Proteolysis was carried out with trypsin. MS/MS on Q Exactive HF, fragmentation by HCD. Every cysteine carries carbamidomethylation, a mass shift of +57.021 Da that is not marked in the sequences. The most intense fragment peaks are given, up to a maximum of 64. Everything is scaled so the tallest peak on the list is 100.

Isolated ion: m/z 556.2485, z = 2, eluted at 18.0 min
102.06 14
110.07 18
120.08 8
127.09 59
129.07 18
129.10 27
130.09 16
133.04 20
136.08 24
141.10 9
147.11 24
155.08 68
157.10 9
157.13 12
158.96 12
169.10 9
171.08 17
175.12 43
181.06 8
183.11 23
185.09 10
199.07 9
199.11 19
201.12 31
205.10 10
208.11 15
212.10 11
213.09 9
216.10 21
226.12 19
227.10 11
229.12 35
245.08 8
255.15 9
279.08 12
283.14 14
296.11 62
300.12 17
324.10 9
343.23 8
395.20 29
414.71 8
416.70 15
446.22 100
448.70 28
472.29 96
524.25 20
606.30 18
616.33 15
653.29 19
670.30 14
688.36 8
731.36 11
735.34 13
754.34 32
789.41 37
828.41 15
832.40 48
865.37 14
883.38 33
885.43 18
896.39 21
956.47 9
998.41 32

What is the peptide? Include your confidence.
LDETEEGYR - 0.99

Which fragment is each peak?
{"E immonium": 102.06, "Y immonium": 136.08, "y1": 175.12, "a2": 201.12, "b2": 229.12, "y3": 395.20, "y4": 524.25, "y5": 653.29, "y6": 754.34, "y7-18": 865.37, "y7": 883.38, "y8": 998.41}

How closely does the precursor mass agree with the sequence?
m/z (calc) = 556.2487; error = -0.4 ppm.

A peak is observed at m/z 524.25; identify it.
m/z 524.25 = y4; the last 4 residues (EGYR), charge 1+.

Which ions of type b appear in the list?
b2.

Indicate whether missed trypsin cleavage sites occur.
Count: 0.